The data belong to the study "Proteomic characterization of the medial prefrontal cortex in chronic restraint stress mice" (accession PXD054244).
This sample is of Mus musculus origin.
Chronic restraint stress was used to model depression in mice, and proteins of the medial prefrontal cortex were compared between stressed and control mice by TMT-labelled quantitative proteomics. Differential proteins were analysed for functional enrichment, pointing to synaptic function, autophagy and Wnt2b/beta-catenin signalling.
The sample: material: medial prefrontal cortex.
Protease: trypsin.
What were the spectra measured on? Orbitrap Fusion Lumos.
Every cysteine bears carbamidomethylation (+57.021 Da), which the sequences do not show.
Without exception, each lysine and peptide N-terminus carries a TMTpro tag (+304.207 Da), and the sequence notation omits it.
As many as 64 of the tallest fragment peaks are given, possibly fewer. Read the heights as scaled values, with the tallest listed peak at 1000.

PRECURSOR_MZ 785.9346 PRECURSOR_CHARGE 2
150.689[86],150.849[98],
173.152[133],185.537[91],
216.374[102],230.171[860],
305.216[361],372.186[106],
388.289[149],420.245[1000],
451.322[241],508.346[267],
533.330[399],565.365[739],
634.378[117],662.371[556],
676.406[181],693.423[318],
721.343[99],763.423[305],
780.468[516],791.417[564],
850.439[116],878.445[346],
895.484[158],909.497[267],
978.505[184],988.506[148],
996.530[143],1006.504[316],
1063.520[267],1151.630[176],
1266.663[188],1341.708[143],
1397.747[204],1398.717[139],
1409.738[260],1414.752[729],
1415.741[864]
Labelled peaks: 305.216 is whole tag, 420.245 is b1, 451.322 is y1, 508.346 is y2, 533.330 is b2, 565.365 is y3, 634.378 is a3, 662.371 is b3, 676.406 is y4-17, 693.423 is y4, 763.423 is y5-17, 780.468 is y5, 791.417 is b4, 878.445 is b5, 909.497 is y6, 978.505 is a6, 988.506 is b6-18, 1006.504 is b6, 1063.520 is b7, 1151.630 is y8
Proposed peptide: DLEESQGGK
Confidence in the match: high, 99%
Modified residues: only the fixed ones | Monoisotopic mass: 1569.8495 Da | Error: +3.2 ppm | Matched intensity: 61% | Cleavages seen: 8 of 8 | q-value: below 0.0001 | Protein: Kazrin (Kazn, Q69ZS8) | Organism: Mus musculus | Residues whose order the peaks leave open: none